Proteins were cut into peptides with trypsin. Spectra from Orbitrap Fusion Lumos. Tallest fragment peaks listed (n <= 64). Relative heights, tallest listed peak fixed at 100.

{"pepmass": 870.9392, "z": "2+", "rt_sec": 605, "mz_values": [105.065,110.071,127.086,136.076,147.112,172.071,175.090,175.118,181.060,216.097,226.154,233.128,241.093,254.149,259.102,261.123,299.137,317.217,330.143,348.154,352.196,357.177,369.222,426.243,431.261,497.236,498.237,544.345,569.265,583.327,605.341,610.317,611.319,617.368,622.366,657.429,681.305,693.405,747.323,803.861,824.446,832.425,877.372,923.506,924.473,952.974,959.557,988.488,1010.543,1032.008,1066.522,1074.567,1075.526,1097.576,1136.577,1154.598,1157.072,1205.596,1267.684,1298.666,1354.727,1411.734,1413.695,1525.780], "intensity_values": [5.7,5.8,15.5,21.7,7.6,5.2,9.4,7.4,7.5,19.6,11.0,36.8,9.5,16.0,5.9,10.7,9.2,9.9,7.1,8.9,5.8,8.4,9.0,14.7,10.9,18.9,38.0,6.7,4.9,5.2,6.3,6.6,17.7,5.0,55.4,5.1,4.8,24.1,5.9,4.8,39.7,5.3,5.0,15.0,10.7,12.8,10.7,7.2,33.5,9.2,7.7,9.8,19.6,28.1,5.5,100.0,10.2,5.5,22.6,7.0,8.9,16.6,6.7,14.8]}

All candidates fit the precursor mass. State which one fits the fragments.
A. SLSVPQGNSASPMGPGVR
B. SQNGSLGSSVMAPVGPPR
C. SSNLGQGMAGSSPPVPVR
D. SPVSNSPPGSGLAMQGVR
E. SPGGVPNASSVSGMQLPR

Candidate B. The matched b and y ions number 1 for A, 16 for B, 3 for C, 1 for D and 2 for E.

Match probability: 99%
Annotation:
172.07  int(NG)
175.12  y1
216.10  b2
241.09  int(NGS-H2O)
254.15  int(PVG)
259.10  int(NGS)
330.14  b3
352.20  y3-NH3
369.22  y3
426.24  y4
569.27  b6-H2O
605.34  y6-NH3
622.37  y6
693.41  y7
824.45  y8
923.51  y9
1010.54  y10
1097.58  y11
1136.58  y12-H2O
1154.60  y12
1267.68  y13
1354.73  y14
1411.73  y15
1525.78  y16